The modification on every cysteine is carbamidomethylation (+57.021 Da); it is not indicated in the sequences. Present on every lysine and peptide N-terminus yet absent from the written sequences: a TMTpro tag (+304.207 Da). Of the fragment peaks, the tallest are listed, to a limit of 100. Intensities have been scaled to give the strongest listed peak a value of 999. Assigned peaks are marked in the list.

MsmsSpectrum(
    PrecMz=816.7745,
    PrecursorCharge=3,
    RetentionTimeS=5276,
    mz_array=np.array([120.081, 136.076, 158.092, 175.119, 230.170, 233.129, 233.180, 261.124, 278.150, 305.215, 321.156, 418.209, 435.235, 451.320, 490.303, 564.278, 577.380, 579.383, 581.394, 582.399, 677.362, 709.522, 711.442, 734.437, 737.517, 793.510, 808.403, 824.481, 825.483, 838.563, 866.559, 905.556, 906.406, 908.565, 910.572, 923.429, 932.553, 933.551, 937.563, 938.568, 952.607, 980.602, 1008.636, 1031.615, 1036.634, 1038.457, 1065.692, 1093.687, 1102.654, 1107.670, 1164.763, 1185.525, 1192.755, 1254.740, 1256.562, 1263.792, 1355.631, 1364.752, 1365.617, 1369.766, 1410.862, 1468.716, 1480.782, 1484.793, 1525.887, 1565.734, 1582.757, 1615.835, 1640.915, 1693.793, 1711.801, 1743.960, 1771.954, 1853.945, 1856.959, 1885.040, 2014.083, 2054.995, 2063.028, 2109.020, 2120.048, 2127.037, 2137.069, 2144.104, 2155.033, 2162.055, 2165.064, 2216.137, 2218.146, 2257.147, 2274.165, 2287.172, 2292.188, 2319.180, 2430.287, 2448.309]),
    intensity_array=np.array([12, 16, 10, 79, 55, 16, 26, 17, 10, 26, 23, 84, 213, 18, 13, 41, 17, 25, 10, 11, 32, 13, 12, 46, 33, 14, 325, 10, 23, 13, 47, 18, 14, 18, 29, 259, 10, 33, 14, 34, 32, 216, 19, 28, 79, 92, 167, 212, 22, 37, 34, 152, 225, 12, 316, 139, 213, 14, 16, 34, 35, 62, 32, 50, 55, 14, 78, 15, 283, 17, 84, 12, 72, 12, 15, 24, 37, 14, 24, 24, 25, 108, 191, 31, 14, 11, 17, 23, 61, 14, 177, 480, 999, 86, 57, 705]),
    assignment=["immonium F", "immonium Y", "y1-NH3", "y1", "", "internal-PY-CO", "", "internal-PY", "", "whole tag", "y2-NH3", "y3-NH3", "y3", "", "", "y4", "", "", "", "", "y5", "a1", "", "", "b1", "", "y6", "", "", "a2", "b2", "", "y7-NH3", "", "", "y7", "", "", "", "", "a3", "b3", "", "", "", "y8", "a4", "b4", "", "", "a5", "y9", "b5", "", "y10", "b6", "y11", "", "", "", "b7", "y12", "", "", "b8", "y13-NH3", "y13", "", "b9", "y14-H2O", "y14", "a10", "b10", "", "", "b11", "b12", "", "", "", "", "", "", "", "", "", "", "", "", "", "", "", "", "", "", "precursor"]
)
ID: KENIVAFDDMIEPYR
Confidence: 0.99
Lower-ranked matches: none close
Modifications: only the fixed ones; Theoretical neutral mass: 2447.3016 Da; Precursor mass error: +0.0 ppm; Bonds covered: 13 of 14; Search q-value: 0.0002; Measured neutral mass: 2447.302 Da; Residues the ladder does not order: P13-Y14

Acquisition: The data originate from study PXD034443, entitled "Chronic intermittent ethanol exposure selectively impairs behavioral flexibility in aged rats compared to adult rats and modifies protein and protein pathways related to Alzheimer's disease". Source species: Rattus norvegicus. Experimental condition: material: hippocampus; time: young adult (8 weeks old at start); tmt mix: ethanol gavage and water gavage rats; fraction: 2. Digestion protease: trypsin. MS/MS acquired on Q Exactive HF.